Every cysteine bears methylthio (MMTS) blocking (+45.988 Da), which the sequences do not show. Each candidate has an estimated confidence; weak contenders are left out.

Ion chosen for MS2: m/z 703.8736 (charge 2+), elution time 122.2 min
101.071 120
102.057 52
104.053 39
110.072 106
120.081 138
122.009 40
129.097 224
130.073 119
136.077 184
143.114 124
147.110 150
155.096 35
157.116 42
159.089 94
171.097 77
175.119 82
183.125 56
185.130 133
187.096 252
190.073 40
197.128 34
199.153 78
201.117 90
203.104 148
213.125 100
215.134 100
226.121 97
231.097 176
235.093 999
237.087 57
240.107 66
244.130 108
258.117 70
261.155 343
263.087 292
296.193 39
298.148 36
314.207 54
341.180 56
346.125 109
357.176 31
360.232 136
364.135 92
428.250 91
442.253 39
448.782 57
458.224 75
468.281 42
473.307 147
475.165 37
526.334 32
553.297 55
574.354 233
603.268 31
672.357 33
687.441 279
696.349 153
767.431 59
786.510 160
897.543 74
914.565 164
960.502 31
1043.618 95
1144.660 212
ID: CITEQVLTLVNK
Confidence: 99%
Formula: C60H107N15O19S2
Theoretical neutral mass: 1405.7309 Da
Backbone bonds with an ion: 8 of 11
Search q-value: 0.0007
Observed mass: 1405.733 Da
Termini: one end was not made by the enzyme
Fragment assignments: Q immonium = 101.071; a1 = 122.009; int(TE-CO) = 203.104; int(TE) = 231.097; a2 = 235.093; y2-NH3 = 244.130; y2 = 261.155; b2 = 263.087; int(VLT) = 314.207; b3-H2O = 346.125; int(EQV) = 357.176; b3 = 364.135; int(TLVN) = 428.250; y8-H2O++ = 448.782; int(TEQV) = 458.224; y4 = 473.307; b4-H2O = 475.165; y5 = 574.354; y6 = 687.441; y7 = 786.510; y8-NH3 = 897.543; y8 = 914.565; y9 = 1043.618; y10 = 1144.660

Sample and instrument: Organism: Gallus gallus. Conditions of this sample: strain: specific-pathogen-free White Leghorn; material: spleen; time: 4 days post-infection. Digest: trypsin. Acquired on Q Exactive.